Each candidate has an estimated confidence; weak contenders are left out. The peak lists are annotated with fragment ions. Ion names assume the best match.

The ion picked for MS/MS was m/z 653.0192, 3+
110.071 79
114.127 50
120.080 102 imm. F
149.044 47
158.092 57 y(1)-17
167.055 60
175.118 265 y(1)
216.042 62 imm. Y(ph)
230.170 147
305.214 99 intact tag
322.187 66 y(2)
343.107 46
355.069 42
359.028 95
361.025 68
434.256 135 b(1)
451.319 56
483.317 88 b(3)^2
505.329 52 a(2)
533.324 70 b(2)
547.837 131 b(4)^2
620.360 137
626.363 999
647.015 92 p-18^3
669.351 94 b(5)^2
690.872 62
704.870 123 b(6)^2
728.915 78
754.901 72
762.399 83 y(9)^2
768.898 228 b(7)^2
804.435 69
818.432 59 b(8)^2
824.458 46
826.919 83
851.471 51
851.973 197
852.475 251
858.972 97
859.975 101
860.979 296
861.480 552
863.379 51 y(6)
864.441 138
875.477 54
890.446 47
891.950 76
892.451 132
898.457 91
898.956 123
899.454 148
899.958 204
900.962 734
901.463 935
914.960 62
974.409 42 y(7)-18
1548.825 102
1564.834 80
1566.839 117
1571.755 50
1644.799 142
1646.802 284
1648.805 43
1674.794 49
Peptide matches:
  (+304.21)-EVK(+304.21)EY(+79.97)AQVFR (0.99)
Modified residues: a TMTpro tag on the N-terminus, a TMTpro tag on K3 and phosphorylation on Y5 | Molecular formula: C74[13C]14H140N17[15N]4O26P | Monoisotopic mass: 1956.0367 Da | Error: -0.5 ppm | Share of listed intensity explained: 20% | Bond coverage: 9 of 9 | Precursor neutral mass: 1956.036 Da

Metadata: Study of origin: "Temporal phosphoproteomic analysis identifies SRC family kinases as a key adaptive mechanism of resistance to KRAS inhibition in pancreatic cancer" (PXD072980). The sample material stems from Homo sapiens. The enzyme used for digestion was trypsin. The mass spectrometer used was Orbitrap Exploris 480, with HCD as the fragmentation method.